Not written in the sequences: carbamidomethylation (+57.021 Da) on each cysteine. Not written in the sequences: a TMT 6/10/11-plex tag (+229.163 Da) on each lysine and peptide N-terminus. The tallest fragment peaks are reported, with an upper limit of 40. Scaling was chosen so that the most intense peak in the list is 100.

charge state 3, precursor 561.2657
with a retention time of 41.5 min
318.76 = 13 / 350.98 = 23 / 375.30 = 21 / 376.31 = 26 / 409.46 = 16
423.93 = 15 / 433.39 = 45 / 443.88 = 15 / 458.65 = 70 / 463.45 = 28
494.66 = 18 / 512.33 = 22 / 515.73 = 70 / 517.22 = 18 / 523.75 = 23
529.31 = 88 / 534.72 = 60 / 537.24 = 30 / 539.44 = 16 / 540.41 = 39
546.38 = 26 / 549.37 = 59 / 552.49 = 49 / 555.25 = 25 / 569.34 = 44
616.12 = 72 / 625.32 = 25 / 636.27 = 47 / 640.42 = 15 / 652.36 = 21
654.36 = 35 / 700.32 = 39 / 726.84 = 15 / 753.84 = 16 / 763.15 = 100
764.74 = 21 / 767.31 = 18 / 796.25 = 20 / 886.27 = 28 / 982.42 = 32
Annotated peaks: 318.76: b3++, 350.98: y6++, 375.30: y3+, 443.88: y8++, 512.33: y4+, 523.75: y9++, 537.24: b2+, 555.25: parent-H2O+++, 569.34: y5+, 636.27: b3+, 654.36: b9++, 700.32: y6+, 796.25: b4+, 886.27: y8+, 982.42: b6+
Likeliest peptide: CFVCGEMGHLSR (high)
Modified residues: only the fixed ones; Calculated mass: 1680.7737 Da; Backbone bonds with an ion: 7 of 11; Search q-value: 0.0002; Protein match: Zinc finger CCHC domain-containing protein 9 (ZCCHC9, Q8N567); Position in protein: 186-197; Precursor neutral mass: 1680.775 Da

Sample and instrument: In terms of species, the sample is from Homo sapiens. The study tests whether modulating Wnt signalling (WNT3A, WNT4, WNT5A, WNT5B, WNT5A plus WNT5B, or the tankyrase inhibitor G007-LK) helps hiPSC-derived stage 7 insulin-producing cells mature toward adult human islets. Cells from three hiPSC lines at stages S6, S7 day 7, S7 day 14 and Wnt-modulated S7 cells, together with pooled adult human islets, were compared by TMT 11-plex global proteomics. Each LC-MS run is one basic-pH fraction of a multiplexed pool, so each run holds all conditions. Recorded for this sample: run type: fraction series; material: hiPSC-derived pancreatic endocrine cells and adult pancreatic islets (mixed in TMT pool); extract: basic pH reversed-phase peptide fraction. Proteolysis was carried out with trypsin. Data were collected with CID fragmentation on Orbitrap Fusion. Fragments were measured at unit resolution, so match them within 0.5 m/z.